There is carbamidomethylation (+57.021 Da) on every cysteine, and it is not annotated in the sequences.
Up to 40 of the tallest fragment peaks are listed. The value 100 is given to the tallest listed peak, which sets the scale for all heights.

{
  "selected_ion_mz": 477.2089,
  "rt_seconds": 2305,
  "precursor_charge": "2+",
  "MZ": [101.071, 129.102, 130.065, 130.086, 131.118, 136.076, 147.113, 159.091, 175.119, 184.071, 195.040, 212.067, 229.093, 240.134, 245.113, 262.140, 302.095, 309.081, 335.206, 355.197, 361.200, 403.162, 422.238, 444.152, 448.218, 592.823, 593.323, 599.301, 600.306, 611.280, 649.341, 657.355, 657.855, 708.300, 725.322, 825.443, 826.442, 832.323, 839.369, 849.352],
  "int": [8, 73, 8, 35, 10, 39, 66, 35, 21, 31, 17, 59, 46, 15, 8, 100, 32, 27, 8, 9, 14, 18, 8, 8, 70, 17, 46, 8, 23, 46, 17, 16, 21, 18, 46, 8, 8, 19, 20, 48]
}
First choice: NNNYWDK (prob. 99%)
Modifications: none
Formula: C42H56N12O14
Mass error: -0.7 ppm
Backbone bonds with an ion: 6 of 6
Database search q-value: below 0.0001
Observed mass: 952.403 Da
Order not shown by the fragments: none
Ions assigned:
y2	262.140
y1-H2O	129.102
y3	448.218
y1	147.113
b2-NH3	212.067
b2	229.093
y5	725.322
y4	611.280
imm(Y)	136.076
y1-NH3	130.086
imm(W)	159.091
y6	839.369
y5-NH3	708.300
y2-NH3	245.113

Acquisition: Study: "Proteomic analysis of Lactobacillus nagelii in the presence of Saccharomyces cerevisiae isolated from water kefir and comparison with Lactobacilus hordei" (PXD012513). The proteins underwent trypsin digestion. Run on Q Exactive HF, fragmented with HCD.